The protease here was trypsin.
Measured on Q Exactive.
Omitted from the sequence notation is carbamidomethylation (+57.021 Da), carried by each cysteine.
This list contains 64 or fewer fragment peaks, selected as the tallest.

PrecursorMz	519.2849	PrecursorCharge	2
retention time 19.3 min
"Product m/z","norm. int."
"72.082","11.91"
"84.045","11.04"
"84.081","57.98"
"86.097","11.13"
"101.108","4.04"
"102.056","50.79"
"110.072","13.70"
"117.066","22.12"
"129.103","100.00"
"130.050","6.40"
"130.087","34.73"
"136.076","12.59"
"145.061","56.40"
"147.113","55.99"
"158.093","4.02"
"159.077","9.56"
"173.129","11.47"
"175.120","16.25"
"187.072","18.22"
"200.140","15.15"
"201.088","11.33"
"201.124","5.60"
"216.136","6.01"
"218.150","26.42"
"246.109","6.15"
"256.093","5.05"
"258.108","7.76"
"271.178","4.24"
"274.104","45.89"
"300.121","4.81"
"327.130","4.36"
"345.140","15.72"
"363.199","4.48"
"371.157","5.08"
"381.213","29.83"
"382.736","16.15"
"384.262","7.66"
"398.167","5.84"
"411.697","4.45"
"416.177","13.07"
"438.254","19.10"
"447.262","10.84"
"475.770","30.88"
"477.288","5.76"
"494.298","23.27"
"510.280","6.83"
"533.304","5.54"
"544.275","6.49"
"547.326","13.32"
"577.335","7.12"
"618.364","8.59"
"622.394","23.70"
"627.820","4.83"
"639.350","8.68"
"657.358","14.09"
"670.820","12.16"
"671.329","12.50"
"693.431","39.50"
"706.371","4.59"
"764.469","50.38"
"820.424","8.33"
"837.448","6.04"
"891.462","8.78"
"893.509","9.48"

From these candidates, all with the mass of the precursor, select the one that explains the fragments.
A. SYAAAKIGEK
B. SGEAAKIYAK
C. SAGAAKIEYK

B, that is, SGEAAKIYAK.

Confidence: high, 99%
Assignments: immonium E-H2O (84.045) | immonium K-NH3 (84.081) | immonium L/I (86.097) | immonium K (101.108) | immonium E (102.056) | a2 (117.066) | y1-H2O (129.103) | y1-NH3 (130.087) | immonium Y (136.076) | b2 (145.061) | y1 (147.113) | int GE-CO (159.077) | int GE (187.072) | y2-H2O (200.140) | int EA (201.088) | y2-NH3 (201.124) | y2 (218.150) | a3 (246.109) | b3-H2O (256.093) | int GEA (258.108) | int AAK (271.178) | b3 (274.104) | b4-H2O (327.130) | b4 (345.140) | y3 (381.213) | y7++ (382.736) | int AAKI (384.262) | b5-H2O (398.167) | b5 (416.177) | y8-H2O++ (438.254) | y8++ (447.262) | y9++ (475.770) | y4 (494.298) | prec-H2O++ (510.280) | b6 (544.275) | y5 (622.394) | b7-H2O (639.350) | b7 (657.358) | y6 (693.431) | y7 (764.469) | b8 (820.424) | b9 (891.462) | y8 (893.509)